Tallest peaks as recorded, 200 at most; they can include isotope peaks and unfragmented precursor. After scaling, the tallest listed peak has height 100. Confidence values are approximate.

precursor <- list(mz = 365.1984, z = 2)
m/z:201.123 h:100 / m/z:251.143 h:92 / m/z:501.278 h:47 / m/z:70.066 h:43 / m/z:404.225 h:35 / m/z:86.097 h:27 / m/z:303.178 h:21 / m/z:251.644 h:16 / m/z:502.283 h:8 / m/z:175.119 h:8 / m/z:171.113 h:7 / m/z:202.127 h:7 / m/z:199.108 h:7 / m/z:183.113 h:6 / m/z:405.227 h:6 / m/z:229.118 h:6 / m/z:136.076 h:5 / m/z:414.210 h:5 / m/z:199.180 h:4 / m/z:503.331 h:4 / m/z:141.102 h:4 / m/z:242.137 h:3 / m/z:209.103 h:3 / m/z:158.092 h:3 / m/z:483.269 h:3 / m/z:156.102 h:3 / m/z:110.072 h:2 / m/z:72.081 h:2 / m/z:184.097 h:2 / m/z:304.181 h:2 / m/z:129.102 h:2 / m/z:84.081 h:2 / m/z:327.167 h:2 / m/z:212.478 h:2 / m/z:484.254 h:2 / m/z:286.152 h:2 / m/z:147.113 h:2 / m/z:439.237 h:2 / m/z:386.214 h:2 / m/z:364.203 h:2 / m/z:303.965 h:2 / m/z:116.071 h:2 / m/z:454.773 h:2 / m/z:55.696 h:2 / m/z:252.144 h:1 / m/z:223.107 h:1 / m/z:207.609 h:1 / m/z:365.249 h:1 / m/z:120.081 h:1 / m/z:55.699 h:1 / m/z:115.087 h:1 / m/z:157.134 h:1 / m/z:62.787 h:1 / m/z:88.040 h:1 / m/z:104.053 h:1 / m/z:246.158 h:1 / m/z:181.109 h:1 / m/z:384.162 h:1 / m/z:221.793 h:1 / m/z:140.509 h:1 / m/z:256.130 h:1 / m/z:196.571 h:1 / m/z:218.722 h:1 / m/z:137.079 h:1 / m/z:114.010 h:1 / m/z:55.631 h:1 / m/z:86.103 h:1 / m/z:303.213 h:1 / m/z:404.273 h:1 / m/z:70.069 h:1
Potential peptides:
- DLPTGAR	99%
Theoretical neutral mass: 728.3817 Da
Error: +0.7 ppm
Intensity explained: 84%
Backbone bonds with an ion: 5 of 6
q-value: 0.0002
Residues the ladder does not order: D1-L2
Matched peaks:
* 70.066 = imm. P
* 86.097 = imm. L/I
* 88.040 = a1+
* 158.092 = y1-NH3+
* 171.113 = int(PT-CO)
* 175.119 = y1+
* 199.108 = int(PT)
* 201.123 = a2+
* 202.127 = a2+ iso1
* 229.118 = b2+
* 242.137 = y5-H2O++
* 246.158 = y2+
* 251.143 = y5++
* 251.644 = y5++ iso1
* 252.144 = y5++ iso2
* 256.130 = int(PTG)
* 286.152 = y3-NH3+
* 303.178 = y3+
* 304.181 = y3+ iso1
* 327.167 = int(PTGA)
* 386.214 = y4-H2O+
* 404.225 = y4+
* 405.227 = y4+ iso1
* 483.269 = y5-H2O+
* 484.254 = y5-NH3+
* 501.278 = y5+
* 502.283 = y5+ iso1

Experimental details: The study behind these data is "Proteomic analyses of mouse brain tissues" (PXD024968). Taxon: Mus musculus. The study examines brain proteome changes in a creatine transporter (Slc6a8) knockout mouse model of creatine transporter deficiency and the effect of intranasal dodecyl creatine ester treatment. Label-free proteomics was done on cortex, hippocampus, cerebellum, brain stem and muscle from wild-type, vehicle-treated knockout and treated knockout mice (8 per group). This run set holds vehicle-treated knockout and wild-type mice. Cleaved with trypsin. For these measurements the instrument was Q Exactive HF and fragmentation was done by HCD.